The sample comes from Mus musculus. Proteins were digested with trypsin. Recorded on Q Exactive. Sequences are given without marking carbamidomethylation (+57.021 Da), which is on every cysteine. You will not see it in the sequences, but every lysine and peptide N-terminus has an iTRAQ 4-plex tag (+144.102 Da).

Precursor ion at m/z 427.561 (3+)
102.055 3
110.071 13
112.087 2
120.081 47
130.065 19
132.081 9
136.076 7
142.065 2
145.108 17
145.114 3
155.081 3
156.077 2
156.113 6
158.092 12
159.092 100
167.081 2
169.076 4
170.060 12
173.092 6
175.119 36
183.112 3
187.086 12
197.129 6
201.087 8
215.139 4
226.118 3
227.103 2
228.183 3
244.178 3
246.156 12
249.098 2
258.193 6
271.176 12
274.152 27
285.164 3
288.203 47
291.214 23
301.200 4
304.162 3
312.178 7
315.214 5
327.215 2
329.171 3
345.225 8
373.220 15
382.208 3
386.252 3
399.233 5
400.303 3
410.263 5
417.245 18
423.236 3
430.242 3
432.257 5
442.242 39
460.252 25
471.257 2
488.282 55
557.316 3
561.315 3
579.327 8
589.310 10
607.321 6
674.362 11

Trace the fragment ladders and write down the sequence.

The neutral mass of the precursor (m/z 427.561, 3+) is 1279.661 Da.

The y ions, taken from the C-terminus, build up from water plus a proton (19.018):
y1 175.119: +156.101 = R
y2 288.203: +113.084 = L/I
y3 417.245: +129.042 = E
y4 488.282: +71.037 = A
y5 674.362: +186.080 = W
From the last y ion up to MH+: 606.31 = a gap that this step does not resolve

Stepping through the b ions from the N-terminus, beginning from a proton (1.007):
b1 274.152: +273.145 = E with the terminal +144.10
b2 373.220: +99.068 = V
b3 460.252: +87.032 = S
b4 607.321: +147.069 = F

Record: peptide EVSFWAELR, matched; mass 1279.668 Da, calculated. The masses do not tell L from I, so that choice is not read from the ladders.

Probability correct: 99%
Peak annotations: imm(W) (159.09) | y4+ (488.28) | imm(F) (120.08) | y2+ (288.20) | b3-H2O+ (442.24) | y1+ (175.12) | b1+ (274.15) | b3+ (460.25) | y3+ (417.25) | whole tag (145.11) | b2+ (373.22) | y2-NH3+ (271.18) | y1-NH3+ (158.09) | a1+ (246.16) | y5+ (674.36) | b4-H2O+ (589.31) | a4+ (579.33) | int. AE (201.09) | a2+ (345.23) | b4+ (607.32) | int. AE-CO (173.09) | y3-H2O+ (399.23) | a3+ (432.26) | imm(E) (102.06) | y5-NH3++ (329.17) | y4-NH3+ (471.26) | imm(R-NH3) (112.09)